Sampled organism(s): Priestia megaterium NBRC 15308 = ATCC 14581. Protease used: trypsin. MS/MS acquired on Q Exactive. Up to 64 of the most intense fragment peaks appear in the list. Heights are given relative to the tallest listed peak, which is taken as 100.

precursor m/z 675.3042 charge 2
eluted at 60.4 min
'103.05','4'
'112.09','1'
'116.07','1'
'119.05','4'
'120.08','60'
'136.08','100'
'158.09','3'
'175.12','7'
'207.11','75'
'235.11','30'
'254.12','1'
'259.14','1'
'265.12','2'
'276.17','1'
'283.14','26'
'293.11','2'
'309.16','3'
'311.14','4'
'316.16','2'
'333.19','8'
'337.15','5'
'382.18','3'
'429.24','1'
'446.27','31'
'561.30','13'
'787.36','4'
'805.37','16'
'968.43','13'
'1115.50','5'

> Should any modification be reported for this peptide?
None.

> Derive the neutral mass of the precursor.
The neutral mass is 1348.594 Da, from (m/z − 1.00728) × 2.

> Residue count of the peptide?
It has 11 residues.

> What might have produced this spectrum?
AYFYEDDLGTR [high]

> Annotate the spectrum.
136.08 -> imm(Y), 207.11 -> a2, 120.08 -> imm(F), 446.27 -> y4, 235.11 -> b2, 283.14 -> int YF-CO, 805.37 -> y7, 561.30 -> y5, 968.43 -> y8, 333.19 -> y3, 175.12 -> y1, 1115.50 -> y9, 787.36 -> y7-H2O, 311.14 -> int YF, 382.18 -> b3, 158.09 -> y1-NH3, 316.16 -> y3-NH3, 293.11 -> int YE, 265.12 -> int YE-CO, 429.24 -> y4-NH3, 276.17 -> y2, 112.09 -> imm(R-NH3), 259.14 -> y2-NH3